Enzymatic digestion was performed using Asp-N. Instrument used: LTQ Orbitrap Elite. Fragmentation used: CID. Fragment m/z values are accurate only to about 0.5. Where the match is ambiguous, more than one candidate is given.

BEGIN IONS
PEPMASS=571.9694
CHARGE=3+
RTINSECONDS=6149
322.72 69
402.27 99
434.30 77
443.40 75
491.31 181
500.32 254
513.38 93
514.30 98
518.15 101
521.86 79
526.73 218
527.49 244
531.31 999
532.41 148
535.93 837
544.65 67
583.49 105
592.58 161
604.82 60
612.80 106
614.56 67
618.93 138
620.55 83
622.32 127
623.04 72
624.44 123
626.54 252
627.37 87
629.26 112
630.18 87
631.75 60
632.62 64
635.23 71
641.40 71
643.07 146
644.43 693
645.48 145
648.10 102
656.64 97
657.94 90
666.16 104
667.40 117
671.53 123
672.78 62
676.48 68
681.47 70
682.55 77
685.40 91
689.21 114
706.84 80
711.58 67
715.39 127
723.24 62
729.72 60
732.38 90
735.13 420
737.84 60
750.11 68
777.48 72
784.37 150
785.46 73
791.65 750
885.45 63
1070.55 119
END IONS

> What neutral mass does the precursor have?
1712.886 Da, which is the difference m/z − 1.00728 multiplied by 3.

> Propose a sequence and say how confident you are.
DSLHFALTNALERLN (almost certain, 99%)

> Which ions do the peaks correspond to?
402.27 (y3 +RLN), 531.31 (y4 +E), 644.43 (y5 +L), 322.72 (y5²⁺), 715.39 (y6 +A), 784.37 (b7), 885.45 (b8 +T), 443.40 (b8²⁺), 500.32 (b9²⁺ +N), 1070.55 (b10 +A), 535.93 (b10²⁺), 592.58 (b11²⁺ +L), 735.13 (b13²⁺ +ER), 791.65 (b14²⁺ +L), 514.30 (y4-NH3), 434.30 (b8-H2O²⁺), 491.31 (b9-H2O²⁺), 583.49 (b11-H2O²⁺), 513.38 (y9-H2O²⁺ or y4-H2O), 532.41 (y4 isotope), 645.48 (y5 isotope), 785.46 (b7 isotope)

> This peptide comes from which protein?
L-type lectin-like domain-containing protein C4F6.05c (SPBC4F6.05c, O42707), residues 282 to 296.